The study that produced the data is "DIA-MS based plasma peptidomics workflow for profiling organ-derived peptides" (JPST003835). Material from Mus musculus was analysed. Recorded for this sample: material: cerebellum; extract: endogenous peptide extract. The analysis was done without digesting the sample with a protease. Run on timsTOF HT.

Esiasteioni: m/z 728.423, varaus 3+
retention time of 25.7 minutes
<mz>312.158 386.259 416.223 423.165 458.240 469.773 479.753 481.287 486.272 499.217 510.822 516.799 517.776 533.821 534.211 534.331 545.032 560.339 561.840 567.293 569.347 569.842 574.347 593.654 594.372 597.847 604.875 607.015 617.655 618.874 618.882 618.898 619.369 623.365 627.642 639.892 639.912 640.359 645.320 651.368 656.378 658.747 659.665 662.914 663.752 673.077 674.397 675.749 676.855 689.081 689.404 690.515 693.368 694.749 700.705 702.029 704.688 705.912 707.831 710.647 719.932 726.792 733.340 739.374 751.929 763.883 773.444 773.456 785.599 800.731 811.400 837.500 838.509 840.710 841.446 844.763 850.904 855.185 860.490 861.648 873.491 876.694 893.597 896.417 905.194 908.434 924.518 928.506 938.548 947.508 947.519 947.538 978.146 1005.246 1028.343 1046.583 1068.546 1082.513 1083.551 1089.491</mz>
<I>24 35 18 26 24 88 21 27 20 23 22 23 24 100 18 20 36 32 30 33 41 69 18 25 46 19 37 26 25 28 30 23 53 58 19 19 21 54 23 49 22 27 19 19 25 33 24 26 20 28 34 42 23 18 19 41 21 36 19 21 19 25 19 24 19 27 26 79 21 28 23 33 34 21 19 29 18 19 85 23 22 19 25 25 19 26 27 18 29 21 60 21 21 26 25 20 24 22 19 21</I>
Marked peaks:
y7: 773.456
y8 +S: 860.490
y9 +S: 947.519
y10 +V: 1046.583
y12++ +KA: 623.365
y15++ +GVT: 751.929
b5: 481.287
b6 +I: 594.372
b9 +SGV: 837.500
b10 +T: 938.548
b10++: 469.773
b11++ +K: 533.821
b12++ +A: 569.347
b13++ +V: 618.874
b15++ +SS: 705.912
b12-H2O++: 560.339
b9 iso1: 838.509
Call: GRAPVISGVTKAVSSPTVSRLT [strong]
Molecular formula: C94H167N29O30
Calculated mass: 2182.2434 Da
Intensity explained: 28%
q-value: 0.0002
Source protein: Tubulin polymerization-promoting protein (Tppp, Q7TQD2)
Position in protein: 145-166
Protein's organism: Mus musculus
Precursor neutral mass: 2182.247 Da